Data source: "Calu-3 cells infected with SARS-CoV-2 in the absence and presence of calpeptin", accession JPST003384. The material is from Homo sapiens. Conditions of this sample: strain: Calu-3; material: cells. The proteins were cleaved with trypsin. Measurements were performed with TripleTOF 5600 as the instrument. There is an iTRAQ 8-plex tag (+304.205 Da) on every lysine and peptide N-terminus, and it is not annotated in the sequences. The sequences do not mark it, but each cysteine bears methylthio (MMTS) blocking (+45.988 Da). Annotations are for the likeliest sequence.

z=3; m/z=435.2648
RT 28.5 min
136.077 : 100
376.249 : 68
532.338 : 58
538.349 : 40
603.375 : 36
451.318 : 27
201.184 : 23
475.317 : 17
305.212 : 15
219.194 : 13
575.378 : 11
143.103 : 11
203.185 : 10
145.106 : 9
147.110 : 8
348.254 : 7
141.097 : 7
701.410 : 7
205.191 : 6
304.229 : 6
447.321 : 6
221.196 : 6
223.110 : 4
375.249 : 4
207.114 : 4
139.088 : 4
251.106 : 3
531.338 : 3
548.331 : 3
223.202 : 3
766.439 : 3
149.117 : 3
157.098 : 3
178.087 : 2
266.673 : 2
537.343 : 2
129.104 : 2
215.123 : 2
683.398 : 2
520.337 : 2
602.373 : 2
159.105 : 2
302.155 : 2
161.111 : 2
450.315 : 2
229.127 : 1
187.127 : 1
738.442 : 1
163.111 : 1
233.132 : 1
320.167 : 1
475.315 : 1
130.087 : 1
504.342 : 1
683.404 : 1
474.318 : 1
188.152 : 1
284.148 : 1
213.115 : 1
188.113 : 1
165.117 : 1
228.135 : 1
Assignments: y_1 +K = 451.318 | y_2 +S = 538.349 | y_3 +Y = 701.410 | b_1 +A = 376.249 | b_2 +V = 475.317 | b_3 +G = 532.338 | b_4 +A = 603.375 | b_5 +Y = 766.439 | y_2-H2O = 520.337 | y_3-H2O = 683.404 | a_1 = 348.254 | a_2 = 447.321 | a_3 = 504.342 | a_4 = 575.378 | a_5 = 738.442 | internal VG-CO = 129.104 | internal VG = 157.098 | internal VGA = 228.135 | imm. Y = 136.077 | cleaved tag = 305.212
Likeliest peptide: AVGAYSK
Est. probability: 0.99
Modifications: only the fixed ones
Formula: C45[13C]14H98N14[15N]2O16
Theoretical neutral mass: 1302.7757 Da
Error: -2.4 ppm
Backbone bonds with an ion: 6 of 6
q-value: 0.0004
Protein match: Protease 1 (P15636)
Location: 229-235
Taxon: Achromobacter lyticus
Measured neutral mass: 1302.773 Da